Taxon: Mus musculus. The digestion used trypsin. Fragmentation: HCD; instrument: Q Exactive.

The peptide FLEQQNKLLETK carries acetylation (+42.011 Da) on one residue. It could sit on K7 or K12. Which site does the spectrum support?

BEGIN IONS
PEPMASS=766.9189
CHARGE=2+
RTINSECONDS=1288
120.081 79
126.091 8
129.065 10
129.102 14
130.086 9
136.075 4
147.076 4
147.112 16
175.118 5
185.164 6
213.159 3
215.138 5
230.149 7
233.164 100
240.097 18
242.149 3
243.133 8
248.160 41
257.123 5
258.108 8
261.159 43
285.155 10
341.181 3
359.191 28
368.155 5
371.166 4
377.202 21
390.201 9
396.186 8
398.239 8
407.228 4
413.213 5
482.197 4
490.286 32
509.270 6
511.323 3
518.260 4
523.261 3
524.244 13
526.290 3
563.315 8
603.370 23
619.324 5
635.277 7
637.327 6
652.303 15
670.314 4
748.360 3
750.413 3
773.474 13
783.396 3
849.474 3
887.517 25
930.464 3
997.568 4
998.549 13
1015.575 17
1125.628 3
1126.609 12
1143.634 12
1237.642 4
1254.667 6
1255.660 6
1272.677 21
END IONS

Modification site K7, peptide FLEQQNK[+42.0106]LLETK. K7 accounts for y2 at 248.160, y4 at 490.286 and y5 at 603.370, which K12 cannot do.

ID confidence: fairly confident
Explained peaks:
ion	m/z
y1	147.112
y2	248.160
y3	377.202
y4	490.286
y5	603.370
y6	773.474
y7	887.517
y8	1015.575
y9	1143.634
y10	1272.677
b2	261.159
b3	390.201
b4	518.260
b7	930.464
y1-H2O	129.102
y1-NH3	130.086
y2-H2O	230.149
y3-H2O	359.191
y8-H2O	997.568
y8-NH3	998.549
y9-H2O	1125.628
y9-NH3	1126.609
y9-H2O++	563.315
y10-H2O	1254.667
y10-NH3	1255.660
a2	233.164
internal LE-CO	215.138
internal EQ-H2O	240.097
internal LE	243.133
internal QQ	257.123
internal EQ	258.108
internal NK[+42.0106]	285.155
internal QQN	371.166
internal NK[+42.0106]L	398.239
internal QNK[+42.0106]	413.213
internal NK[+42.0106]LL	511.323
imm. F	120.081
imm. K(ac)-NH3	126.091